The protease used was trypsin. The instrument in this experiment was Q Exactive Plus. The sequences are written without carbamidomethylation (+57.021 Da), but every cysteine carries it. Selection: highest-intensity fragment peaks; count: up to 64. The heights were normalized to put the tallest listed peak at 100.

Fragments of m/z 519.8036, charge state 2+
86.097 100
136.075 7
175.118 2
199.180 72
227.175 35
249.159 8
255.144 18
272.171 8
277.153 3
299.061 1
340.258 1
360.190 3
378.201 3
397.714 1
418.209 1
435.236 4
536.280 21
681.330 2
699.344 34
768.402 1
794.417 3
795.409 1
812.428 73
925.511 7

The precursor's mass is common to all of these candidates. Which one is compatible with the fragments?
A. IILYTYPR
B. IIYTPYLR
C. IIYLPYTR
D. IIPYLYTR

IILYTYPR, option A.

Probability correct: 0.99
Labelled peaks: y1+ (175.118), y2+ (272.171), y3+ (435.236), y4+ (536.280), y5+ (699.344), y6+ (812.428), y7+ (925.511), b2+ (227.175), b3+ (340.258), y2-NH3+ (255.144), y3-NH3+ (418.209), y5-H2O+ (681.330), y6-H2O+ (794.417), y6-NH3+ (795.409), y6-H2O++ (397.714), a2+ (199.180), LY-CO internal (249.159), LY internal (277.153), LYT-H2O internal (360.190), LYT internal (378.201), imm. L/I (86.097), imm. Y (136.075)